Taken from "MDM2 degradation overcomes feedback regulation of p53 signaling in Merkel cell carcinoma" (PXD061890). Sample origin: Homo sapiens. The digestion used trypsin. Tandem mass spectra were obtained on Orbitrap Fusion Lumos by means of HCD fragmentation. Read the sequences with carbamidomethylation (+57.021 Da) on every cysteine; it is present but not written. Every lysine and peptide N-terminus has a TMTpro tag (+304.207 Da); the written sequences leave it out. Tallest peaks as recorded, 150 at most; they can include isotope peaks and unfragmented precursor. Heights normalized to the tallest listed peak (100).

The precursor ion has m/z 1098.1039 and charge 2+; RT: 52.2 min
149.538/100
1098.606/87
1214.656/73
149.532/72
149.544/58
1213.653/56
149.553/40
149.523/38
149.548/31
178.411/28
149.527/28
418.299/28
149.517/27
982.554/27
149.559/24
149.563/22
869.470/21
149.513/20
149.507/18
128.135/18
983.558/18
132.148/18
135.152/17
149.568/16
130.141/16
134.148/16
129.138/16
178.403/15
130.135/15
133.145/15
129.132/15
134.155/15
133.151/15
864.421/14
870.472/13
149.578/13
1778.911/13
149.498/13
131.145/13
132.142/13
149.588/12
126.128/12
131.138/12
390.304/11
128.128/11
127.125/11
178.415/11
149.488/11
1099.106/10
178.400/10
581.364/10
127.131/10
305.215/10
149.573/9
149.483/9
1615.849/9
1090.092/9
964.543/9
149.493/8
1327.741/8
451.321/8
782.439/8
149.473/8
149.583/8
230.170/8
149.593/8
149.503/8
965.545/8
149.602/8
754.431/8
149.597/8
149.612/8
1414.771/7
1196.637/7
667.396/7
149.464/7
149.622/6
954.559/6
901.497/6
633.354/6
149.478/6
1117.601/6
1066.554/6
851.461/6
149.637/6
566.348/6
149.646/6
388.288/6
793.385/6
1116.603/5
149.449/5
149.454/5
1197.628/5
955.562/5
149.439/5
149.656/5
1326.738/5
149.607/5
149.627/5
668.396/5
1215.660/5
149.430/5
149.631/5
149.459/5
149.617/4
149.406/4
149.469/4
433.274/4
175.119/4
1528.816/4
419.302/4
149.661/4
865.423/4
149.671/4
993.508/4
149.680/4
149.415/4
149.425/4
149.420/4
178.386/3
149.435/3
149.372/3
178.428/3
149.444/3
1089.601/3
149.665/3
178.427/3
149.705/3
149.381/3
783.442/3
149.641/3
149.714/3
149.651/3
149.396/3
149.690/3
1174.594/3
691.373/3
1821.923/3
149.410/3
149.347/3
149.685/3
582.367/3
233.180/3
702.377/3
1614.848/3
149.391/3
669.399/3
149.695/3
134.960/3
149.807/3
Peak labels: [(175.12, "y1 +R"), (691.37, "y7"), (1116.60, "y12"), (1213.65, "y13 +P"), (1326.74, "y14 +L"), (1614.85, "y17 +SNS"), (418.30, "b1 +I"), (581.36, "b2 +Y"), (782.44, "b4 +SN"), (869.47, "b5 +S"), (982.55, "b6 +L"), (1196.64, "y13-NH3"), (851.46, "b5-H2O"), (964.54, "b6-H2O"), (390.30, "a1"), (954.56, "a6"), (1089.60, "parent-NH3 2+"), (305.22, "whole tag"), (126.13, "reporter ion"), (127.13, "reporter ion"), (127.13, "reporter ion"), (128.13, "reporter ion"), (128.14, "reporter ion"), (129.13, "reporter ion"), (129.14, "reporter ion"), (130.14, "reporter ion"), (130.14, "reporter ion"), (131.14, "reporter ion"), (131.15, "reporter ion"), (132.14, "reporter ion"), (132.15, "reporter ion"), (133.15, "reporter ion"), (133.15, "reporter ion"), (134.15, "reporter ion"), (134.16, "reporter ion"), (135.15, "reporter ion"), (419.30, "b1 M+1"), (582.37, "b2 M+1"), (783.44, "b4 M+1"), (870.47, "b5 M+1"), (955.56, "a6 M+1"), (965.55, "b6-H2O M+1"), (983.56, "b6 M+1"), (1117.60, "y12 M+1"), (1214.66, "y13 M+1"), (1215.66, "y13 M+2")]
Shortlist: {"IYSNSLPPSAAVAASSSLR": "very likely, 90%"}
Mods: only the fixed ones | Molecular formula: C90[13C]7H160N24[15N]2O31 | Monoisotopic mass: 2194.1918 Da | Intensity explained: 35% | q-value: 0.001 | Source protein: Inner nuclear membrane protein Man1 (LEMD3, Q9Y2U8) | Position in protein: 405-423 | Protein's organism: Homo sapiens | Neutral mass: 2194.193 Da